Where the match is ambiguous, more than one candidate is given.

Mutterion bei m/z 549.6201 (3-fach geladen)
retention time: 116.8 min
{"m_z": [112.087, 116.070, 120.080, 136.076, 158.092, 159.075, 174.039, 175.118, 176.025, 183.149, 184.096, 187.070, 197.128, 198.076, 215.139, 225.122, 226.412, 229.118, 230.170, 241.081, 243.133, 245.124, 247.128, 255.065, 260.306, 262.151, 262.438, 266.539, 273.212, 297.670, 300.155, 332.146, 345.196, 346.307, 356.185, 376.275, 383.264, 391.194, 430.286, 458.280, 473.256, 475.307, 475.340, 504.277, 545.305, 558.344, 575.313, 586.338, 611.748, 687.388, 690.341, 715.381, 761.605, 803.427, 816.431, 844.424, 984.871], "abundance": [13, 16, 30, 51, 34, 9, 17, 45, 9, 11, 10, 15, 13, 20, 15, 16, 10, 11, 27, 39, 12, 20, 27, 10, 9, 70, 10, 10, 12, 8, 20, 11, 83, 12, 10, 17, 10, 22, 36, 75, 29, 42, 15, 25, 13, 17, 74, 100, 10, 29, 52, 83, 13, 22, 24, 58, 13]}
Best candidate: (tmt)-N(deam)LQEEIDALESR, probability 0.99
Mods: a TMT 6/10/11-plex tag on the N-terminus and deamidation on N1 | Theoretical neutral mass: 1645.8362 Da | Mass error: +1.4 ppm | Explained intensity: 66% | Cleavages seen: 11 of 11 | Source protein: Prefoldin subunit 4 (PFDN4, Q9NQP4) | Organism: Homo sapiens | Order taken from the database: none
Matched peaks: 175.118 is y1, 262.151 is y2, 391.194 is y3, 504.277 is y4, 575.313 is y5, 690.341 is y6, 803.427 is y7, 345.196 is b1, 458.280 is b2, 586.338 is b3, 715.381 is b4, 844.424 is b5, 158.092 is y1-NH3, 245.124 is y2-NH3, 430.286 is a2, 558.344 is a3, 687.388 is a4, 816.431 is a5, 159.075 is int(DA-CO), 187.070 is int(DA), 215.139 is int(EI-CO), 225.122 is int(EI-H2O), 229.118 is int(ID), 243.133 is int(EI), 300.155 is int(IDA), 112.087 is imm R-NH3, 230.170 is intact tag

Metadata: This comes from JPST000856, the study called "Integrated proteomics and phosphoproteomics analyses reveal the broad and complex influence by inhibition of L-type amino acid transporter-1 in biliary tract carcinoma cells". The sample material stems from Homo sapiens. The sample: strain: KKU-213; material: biliary tract cancer cells; extract: whole proteome. Digestion was done with trypsin. Mass spectrometer: Q Exactive.